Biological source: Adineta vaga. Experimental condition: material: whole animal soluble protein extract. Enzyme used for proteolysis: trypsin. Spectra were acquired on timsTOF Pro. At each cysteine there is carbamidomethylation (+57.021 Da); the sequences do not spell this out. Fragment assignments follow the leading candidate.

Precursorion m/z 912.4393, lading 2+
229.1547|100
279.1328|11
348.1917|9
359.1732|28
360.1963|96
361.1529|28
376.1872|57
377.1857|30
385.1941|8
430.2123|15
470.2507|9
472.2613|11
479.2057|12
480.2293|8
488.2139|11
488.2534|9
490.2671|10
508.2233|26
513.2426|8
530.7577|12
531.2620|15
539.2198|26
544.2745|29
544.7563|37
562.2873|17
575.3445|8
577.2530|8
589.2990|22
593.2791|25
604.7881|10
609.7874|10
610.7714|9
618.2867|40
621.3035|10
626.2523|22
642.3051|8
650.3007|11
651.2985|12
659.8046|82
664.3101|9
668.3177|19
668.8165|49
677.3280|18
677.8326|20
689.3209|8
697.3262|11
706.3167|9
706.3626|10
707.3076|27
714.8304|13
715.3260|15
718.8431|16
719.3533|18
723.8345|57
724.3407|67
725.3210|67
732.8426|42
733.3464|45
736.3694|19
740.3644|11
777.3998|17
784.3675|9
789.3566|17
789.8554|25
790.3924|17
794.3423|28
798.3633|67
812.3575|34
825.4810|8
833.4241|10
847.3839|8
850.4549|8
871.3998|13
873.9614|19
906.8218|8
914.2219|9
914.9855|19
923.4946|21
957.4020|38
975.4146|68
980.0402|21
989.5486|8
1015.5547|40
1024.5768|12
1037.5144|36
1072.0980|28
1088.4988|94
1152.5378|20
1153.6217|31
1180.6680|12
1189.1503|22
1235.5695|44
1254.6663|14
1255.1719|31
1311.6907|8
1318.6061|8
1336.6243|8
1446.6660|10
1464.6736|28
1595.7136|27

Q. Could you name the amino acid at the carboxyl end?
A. Leucine or isoleucine (L/I).

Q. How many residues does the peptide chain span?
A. Residues: 16.

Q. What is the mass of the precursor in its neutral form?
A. With 1.00728 as the proton mass, (m/z − 1.00728) × 2 = 1822.864 Da.

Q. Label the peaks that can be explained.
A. y2 = 229.1547, y3 = 360.1963, int(TQM) = 361.1529, b9-H2O++ = 479.2057, b9++ = 488.2139, y4 = 488.2534, int(LFTQ) = 490.2671, int(FTQM) = 508.2233, b5 = 539.2198, b10++ = 544.7563, y5 = 589.2990, b11++ = 618.2867, b6 = 626.2523, b12-H2O++ = 659.8046, b12++ = 668.8165, a7 = 697.3262, b7-H2O = 707.3076, b13-H2O++ = 723.8345, b13-H2O++ isotope = 724.3407, b7 = 725.3210, b13++ = 732.8426, b13++ isotope = 733.3464, y6 = 736.3694, b14-H2O++ = 789.3566, b14-NH3++ = 789.8554, b8-H2O = 794.3423, b14++ = 798.3633, b8 = 812.3575, b9-H2O = 957.4020, b9 = 975.4146, b10 = 1088.4988, b11 = 1235.5695, b12-H2O = 1318.6061, b12 = 1336.6243, b13-H2O = 1446.6660, b13 = 1464.6736, b14 = 1595.7136

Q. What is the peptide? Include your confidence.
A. THNGESVSYLFTQMPL
Probability correct: 99%

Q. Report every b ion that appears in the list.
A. b5, b6, b7, b8, b9, b10, b11, b12, b13 and b14.

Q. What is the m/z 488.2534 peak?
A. m/z 488.2534 is due to y4, that is, the last 4 residues (QMPL), charge 1+.